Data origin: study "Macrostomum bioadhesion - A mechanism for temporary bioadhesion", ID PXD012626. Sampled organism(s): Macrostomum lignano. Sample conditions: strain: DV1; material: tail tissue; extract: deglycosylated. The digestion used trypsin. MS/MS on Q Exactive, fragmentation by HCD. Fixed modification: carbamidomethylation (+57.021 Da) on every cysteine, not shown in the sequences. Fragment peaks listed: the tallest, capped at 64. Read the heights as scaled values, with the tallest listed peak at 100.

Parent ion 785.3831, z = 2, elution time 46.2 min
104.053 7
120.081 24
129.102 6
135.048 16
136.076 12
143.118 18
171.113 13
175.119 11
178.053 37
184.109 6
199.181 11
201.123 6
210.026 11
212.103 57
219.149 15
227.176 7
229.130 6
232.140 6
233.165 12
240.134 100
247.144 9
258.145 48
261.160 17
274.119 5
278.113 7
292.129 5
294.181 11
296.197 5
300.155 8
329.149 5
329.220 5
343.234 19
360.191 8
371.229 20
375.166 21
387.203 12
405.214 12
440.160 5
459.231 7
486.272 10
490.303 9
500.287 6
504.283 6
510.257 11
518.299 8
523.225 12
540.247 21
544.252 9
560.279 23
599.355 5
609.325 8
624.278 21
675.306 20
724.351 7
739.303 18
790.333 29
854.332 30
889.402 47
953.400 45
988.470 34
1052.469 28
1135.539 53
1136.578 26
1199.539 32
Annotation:
240.13: b_3-18
1135.54: y_11-64
258.15: b_3
889.40: y_9-64
953.40: y_9
988.47: y_10-64
1199.54: y_11
854.33: y_8
790.33: y_8-64
1052.47: y_10
120.08: imm. F
560.28: y_6-64
624.28: y_6
371.23: b_4
675.31: y_7-64
343.23: a_4
739.30: y_7
523.23: y_5
175.12: y_1
490.30: a_5
518.30: b_5
459.23: y_5-64
104.05: imm. M
232.14: y_2
500.29: b_5-18
599.36: b_6-18
Best match: GSLIFVVDDTGSM(ox)GR
Conf.: 99%
Modifications: oxidation on M13
Monoisotopic mass: 1568.7505 Da
Explained intensity: 58%
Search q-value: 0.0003
Order not shown by the fragments: G1-L3, G11-M13